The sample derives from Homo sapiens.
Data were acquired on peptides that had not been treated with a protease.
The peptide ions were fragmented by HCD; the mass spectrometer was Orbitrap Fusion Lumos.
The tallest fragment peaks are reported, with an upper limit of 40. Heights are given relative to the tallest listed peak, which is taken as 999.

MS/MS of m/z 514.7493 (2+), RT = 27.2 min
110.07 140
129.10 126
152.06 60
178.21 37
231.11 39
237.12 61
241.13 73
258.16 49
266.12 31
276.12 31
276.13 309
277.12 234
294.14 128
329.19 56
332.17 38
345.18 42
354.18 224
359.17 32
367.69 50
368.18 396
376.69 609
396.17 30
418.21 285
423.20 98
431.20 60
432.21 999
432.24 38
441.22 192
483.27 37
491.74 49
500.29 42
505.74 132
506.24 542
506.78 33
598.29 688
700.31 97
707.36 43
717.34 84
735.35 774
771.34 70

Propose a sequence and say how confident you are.
* TRAPGDHQF (confidence 99%)

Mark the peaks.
{"110.07": "immonium H", "241.13": "b2-NH3", "258.16": "b2", "266.12": "int(HQ)", "276.13": "y2-H2O", "277.12": "y2-NH3", "294.14": "y2", "329.19": "b3", "359.17": "b7-H2O++", "368.18": "b7++", "423.20": "b8-H2O++", "431.20": "y3", "432.21": "b8++", "483.27": "b5", "505.74": "parent-H2O++", "506.24": "parent-NH3++", "598.29": "b6", "700.31": "y6", "707.36": "a7", "717.34": "b7-H2O", "735.35": "b7", "771.34": "y7"}

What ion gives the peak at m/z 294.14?
At m/z 294.14: y2, corresponding to the last 2 residues (QF), charge 1+.

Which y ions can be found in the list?
y2, y3, y6 and y7.

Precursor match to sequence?
The calculated value is m/z 514.7490, and the resulting error is +0.5 ppm.

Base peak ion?
Assignment for m/z 432.21: b8++, i.e. the first 8 residues (TRAPGDHQ), charge 2+.